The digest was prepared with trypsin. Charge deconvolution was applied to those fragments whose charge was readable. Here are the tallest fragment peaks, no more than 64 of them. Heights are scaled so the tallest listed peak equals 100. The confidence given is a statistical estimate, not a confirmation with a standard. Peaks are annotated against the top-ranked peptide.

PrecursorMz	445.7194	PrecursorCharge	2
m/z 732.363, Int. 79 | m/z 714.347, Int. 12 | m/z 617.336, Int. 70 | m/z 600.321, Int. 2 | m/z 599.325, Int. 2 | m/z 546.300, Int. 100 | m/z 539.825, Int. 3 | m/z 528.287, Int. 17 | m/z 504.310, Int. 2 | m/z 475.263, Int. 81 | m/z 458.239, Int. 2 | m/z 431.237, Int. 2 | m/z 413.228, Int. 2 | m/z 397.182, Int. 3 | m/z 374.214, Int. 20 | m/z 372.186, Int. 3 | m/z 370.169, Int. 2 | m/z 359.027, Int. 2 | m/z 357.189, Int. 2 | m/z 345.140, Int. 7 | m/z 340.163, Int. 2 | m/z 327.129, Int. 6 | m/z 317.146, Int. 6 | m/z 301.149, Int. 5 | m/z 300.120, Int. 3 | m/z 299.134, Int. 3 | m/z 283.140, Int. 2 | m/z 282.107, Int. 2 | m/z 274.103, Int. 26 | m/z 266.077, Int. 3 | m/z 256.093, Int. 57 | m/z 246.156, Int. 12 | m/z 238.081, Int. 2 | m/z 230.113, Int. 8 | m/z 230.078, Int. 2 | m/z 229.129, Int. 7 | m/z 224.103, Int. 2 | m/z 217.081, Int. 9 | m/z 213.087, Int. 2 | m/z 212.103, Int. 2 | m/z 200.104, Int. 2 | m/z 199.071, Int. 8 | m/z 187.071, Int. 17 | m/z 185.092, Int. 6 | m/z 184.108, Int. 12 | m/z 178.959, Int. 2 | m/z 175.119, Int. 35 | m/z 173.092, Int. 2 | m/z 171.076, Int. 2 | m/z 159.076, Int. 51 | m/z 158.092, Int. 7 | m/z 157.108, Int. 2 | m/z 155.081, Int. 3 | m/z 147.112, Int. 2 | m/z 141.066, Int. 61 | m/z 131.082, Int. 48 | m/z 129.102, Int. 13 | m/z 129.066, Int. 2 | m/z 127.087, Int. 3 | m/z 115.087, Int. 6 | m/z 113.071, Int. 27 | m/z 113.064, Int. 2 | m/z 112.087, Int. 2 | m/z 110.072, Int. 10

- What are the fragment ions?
  175.119	y1 +R
246.156	y2 +A
374.214	y3 +Q
475.263	y4 +T
546.300	y5 +A
617.336	y6 +A
732.363	y7 +D
159.076	b2 +GT
274.103	b3 +D
345.140	b4 +A
157.108	y1-H2O
158.092	y1-NH3
229.129	y2-NH3
357.189	y3-NH3
458.239	y4-NH3
528.287	y5-H2O
599.325	y6-H2O
714.347	y7-H2O
141.066	b2-H2O
256.093	b3-H2O
327.129	b4-H2O
131.082	a2
317.146	a4
155.081	AT-H2O internal
173.092	AT internal
187.071	DA internal
199.071	TD-H2O internal
200.104	QA internal
212.103	TQ-H2O internal
217.081	TD internal
230.113	TQ internal
283.140	ATQ-H2O internal
301.149	ATQ internal
372.186	AATQ internal
112.087	imm. R-NH3

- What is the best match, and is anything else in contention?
  GTDAATQAR 99%

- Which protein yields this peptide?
  Elongation factor 1-gamma (LOC118267505, A0A9R0EJ91, Spodoptera frugiperda), residues 111 to 119; it is shared, with other genes numbering 1.

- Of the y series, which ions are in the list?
  y1, y2, y3, y4, y5, y6 and y7.

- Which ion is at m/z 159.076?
  The ion observed at m/z 159.076 is b2. It represents the first 2 residues (GT), charge 1+.